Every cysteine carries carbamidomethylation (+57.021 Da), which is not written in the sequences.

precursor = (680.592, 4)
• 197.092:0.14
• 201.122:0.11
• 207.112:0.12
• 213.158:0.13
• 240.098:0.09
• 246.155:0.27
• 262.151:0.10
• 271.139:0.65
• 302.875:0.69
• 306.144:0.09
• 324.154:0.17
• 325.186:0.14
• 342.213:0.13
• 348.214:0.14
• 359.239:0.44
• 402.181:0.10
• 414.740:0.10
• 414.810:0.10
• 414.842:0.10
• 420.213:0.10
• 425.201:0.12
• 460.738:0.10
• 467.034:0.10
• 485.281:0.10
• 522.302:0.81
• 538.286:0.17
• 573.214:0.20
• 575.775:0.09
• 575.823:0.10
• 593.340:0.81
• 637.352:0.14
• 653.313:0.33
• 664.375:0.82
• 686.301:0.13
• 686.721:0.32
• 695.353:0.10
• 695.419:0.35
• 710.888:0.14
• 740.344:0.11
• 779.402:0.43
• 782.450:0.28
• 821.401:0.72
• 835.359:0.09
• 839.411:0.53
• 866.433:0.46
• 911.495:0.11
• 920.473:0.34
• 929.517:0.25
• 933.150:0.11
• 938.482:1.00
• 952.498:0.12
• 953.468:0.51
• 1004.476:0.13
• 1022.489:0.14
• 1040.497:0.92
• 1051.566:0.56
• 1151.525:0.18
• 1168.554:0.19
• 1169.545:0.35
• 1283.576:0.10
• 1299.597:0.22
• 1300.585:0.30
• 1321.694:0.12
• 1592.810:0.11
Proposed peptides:
1. VPPETIDSVIVGNVMQSSSDAAYLAR - 99%
Calculated monoisotopic mass: 2718.3534 Da; Explained intensity: 67%; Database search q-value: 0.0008; Protein: 3-ketoacyl-CoA thiolase, mitochondrial (Acaa2, Q8BWT1); Position in protein: 46-71; Species: Mus musculus
Fragment assignments: 938.48: b9 | 1040.50: y10 | 664.38: y6 | 522.30: y4 | 593.34: y5 | 821.40: b8-18 | 271.14: int VGN | 1051.57: b10 | 839.41: b8 | 953.47: y9 | 866.43: y8 | 359.24: y3 | 779.40: y7 | 920.47: b9-18 | 653.31: int PPETID | 246.16: y2 | 1299.60: y12 | 1168.55: y11 | 1151.53: y11-17 | 324.15: int PPE | 538.29: int PPETI | 637.35: b6 | 1022.49: y10-18 | 213.16: int VI | 342.21: y3-17 | 425.20: int PPET | 1321.69: b13 | 402.18: int GNVM | 575.78: y11-18^2 | 306.14: int AAY

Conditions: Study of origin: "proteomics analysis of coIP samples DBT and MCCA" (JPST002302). Biological source: Mus musculus. Sample details: genotype: wild type; treatment: anti-MCCA antibody pull-down. The sample was digested using trypsin. The peptide ions were fragmented by HCD; the mass spectrometer was Q Exactive.